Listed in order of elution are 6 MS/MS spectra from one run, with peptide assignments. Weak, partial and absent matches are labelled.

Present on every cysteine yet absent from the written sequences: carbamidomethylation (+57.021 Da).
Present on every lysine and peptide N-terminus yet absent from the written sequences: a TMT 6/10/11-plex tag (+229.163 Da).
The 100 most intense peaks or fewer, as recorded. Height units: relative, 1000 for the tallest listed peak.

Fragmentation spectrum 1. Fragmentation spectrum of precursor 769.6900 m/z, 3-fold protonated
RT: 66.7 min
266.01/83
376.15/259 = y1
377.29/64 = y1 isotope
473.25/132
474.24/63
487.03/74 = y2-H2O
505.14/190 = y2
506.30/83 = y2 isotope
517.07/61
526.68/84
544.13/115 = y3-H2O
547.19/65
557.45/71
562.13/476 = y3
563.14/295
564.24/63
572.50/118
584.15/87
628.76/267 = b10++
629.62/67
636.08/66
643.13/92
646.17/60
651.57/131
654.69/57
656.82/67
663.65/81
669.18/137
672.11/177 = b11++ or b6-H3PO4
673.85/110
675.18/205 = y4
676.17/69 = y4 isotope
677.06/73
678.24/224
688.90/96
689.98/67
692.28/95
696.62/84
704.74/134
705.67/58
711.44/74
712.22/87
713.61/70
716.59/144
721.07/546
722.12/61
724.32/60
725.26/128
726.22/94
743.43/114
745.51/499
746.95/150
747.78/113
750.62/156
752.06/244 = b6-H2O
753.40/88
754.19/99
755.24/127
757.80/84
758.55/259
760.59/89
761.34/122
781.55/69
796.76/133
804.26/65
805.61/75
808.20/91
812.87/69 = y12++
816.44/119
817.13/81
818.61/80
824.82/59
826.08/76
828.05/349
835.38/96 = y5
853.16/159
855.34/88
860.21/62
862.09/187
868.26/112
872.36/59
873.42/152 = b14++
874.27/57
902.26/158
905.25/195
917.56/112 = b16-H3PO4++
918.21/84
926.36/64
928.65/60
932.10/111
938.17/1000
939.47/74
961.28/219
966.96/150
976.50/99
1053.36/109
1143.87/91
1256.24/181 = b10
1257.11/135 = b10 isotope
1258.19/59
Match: ATGS[Phospho]GSDEEISECLGEK [possible]; or ATGSGS[Phospho]DEEISECLGEK [unlikely]; or AT[Phospho]GSGSDEEISECLGEK [unlikely]; or ATGSGSDEEIS[Phospho]ECLGEK [unlikely]

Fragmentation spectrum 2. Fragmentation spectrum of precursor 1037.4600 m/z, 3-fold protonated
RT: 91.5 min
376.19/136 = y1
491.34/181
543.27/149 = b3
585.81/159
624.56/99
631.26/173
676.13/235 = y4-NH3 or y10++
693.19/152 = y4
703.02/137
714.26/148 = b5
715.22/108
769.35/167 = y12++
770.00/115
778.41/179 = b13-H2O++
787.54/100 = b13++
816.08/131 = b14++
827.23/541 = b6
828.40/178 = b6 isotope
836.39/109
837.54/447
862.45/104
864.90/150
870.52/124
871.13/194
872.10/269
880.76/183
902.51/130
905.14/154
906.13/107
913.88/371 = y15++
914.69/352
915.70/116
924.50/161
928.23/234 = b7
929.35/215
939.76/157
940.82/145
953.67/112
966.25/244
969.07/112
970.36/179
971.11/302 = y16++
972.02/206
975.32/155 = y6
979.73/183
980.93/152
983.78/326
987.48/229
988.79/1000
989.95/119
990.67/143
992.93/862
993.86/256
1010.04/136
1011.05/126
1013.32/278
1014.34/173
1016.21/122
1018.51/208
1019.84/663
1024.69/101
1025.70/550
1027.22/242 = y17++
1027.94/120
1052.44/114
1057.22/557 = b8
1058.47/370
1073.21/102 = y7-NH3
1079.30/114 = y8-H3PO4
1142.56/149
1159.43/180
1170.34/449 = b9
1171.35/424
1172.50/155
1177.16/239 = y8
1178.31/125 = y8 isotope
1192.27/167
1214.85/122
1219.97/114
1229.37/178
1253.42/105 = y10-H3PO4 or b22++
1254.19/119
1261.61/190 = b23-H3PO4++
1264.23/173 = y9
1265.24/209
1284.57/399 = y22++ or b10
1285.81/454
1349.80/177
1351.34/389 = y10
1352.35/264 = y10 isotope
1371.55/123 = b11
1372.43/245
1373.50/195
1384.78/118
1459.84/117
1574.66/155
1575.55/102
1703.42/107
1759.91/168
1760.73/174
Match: EALGNLTELNSSDGESSSDS[Phospho]DSDDK [likely]; or EALGNLTELNSSDGESSSDSDS[Phospho]DDK [unlikely]

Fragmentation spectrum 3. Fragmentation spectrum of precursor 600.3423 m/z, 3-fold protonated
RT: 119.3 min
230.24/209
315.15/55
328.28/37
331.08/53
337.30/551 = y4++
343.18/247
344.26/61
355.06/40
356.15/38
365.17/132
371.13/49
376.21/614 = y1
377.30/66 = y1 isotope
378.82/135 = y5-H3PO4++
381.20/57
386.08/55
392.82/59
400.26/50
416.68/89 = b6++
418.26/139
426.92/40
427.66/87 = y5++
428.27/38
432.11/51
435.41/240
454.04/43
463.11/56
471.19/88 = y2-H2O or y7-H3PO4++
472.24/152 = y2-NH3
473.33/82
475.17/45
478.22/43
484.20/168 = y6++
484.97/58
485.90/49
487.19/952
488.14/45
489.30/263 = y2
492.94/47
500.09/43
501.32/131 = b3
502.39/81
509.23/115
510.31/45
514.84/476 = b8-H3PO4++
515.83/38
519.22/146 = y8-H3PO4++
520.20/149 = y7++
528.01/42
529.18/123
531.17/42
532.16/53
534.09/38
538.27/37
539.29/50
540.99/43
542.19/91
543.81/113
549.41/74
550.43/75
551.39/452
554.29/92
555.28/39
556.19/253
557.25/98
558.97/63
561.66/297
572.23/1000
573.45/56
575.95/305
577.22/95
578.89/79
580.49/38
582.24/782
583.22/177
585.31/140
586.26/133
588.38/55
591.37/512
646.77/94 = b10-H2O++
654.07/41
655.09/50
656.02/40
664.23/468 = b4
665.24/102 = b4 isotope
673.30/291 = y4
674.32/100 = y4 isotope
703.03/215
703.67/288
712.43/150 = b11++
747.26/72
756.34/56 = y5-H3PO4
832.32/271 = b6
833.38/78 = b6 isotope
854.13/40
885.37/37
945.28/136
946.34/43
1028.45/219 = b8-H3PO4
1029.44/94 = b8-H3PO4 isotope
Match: SALYPALT[Phospho]PSIK [confident]

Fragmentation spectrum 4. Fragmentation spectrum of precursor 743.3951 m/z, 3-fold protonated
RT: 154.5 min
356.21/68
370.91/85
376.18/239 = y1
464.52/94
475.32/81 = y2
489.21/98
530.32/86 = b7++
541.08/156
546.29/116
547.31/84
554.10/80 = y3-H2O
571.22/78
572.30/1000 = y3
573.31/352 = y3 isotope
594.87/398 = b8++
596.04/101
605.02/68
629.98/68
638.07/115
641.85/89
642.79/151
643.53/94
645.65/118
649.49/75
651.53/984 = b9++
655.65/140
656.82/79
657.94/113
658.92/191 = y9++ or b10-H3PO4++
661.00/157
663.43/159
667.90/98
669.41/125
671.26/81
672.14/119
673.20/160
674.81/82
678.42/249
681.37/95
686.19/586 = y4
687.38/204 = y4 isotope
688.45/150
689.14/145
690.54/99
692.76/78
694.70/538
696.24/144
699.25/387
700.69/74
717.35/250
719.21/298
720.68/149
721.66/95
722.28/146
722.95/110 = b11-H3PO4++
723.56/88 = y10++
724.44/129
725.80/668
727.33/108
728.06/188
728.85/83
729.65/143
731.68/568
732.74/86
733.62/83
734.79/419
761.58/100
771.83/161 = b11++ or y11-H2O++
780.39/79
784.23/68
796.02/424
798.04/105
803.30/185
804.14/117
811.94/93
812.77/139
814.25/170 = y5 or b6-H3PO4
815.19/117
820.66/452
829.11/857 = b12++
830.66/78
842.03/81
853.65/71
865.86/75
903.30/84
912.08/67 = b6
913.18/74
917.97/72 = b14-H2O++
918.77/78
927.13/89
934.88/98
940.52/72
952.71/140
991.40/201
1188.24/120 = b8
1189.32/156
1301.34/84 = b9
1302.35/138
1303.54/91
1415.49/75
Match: SLS[Phospho]ADEFEILQNPVK [likely]; or S[Phospho]LSADEFEILQNPVK [unlikely]

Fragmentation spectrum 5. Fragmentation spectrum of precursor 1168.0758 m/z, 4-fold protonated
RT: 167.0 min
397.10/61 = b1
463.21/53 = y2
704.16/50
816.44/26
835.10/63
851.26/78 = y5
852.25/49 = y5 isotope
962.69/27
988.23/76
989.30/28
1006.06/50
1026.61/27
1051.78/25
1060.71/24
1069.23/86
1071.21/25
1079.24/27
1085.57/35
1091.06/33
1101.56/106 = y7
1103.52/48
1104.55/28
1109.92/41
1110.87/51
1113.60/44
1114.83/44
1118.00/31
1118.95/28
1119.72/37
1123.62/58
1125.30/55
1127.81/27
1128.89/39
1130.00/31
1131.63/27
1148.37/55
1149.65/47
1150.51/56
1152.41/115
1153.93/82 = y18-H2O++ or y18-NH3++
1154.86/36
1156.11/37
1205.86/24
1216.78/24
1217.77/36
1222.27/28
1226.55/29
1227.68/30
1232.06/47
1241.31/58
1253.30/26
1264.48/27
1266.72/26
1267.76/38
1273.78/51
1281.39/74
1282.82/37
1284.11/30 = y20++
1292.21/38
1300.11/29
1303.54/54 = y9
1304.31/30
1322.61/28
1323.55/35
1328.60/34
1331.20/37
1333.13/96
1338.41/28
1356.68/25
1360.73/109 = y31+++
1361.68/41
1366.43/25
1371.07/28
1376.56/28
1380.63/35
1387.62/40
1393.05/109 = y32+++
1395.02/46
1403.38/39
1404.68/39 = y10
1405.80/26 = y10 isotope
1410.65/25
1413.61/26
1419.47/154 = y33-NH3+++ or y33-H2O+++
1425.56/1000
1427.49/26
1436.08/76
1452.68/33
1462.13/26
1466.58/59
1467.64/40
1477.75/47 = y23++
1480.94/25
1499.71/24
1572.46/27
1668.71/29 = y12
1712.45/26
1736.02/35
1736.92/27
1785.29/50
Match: S[Phospho]PPPPEEEAKDEEEDQTLVNLDTYTSDLHFQISK [confident]

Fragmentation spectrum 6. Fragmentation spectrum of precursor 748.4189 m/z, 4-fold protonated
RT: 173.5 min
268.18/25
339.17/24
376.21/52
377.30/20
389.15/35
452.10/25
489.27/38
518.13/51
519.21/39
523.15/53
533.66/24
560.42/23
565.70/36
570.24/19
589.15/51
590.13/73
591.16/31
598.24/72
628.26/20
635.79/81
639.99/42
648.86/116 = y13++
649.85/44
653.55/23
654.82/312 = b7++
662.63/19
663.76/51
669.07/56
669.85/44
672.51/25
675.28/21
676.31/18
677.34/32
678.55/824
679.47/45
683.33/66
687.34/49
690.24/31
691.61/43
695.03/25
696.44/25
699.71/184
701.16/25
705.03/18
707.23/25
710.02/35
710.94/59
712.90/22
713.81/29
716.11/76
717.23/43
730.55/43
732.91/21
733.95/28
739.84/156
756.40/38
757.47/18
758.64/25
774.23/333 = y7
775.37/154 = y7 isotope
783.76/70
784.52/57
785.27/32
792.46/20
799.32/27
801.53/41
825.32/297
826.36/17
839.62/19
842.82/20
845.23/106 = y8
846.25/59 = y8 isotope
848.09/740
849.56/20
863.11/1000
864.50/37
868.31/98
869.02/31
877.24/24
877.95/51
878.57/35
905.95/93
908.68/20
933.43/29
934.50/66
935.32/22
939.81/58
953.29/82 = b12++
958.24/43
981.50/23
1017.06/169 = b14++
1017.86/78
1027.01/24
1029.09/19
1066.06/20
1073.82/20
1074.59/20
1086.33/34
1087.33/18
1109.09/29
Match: KVS[Phospho]LVLEQMQPLGALAGQAELTR [confident]

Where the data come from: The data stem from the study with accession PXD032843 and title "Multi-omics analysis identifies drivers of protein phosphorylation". Species: Mus musculus. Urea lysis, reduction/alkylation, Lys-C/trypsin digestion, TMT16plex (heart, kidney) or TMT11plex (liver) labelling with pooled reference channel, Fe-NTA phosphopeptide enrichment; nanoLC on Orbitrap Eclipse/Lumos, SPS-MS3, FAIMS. Experimental condition: strain: Collaborative Cross strains (mixed in multiplex); material: liver; treatment: fasted 6 hours; extract: Fe-NTA phosphopeptide enrichment; multiplexed samples: male and female mice of 58 Collaborative Cross strains plus pooled reference. Proteolysis: trypsin. Spectra were acquired by CID fragmentation. Fragments were measured at unit resolution, so match them within 0.5 m/z.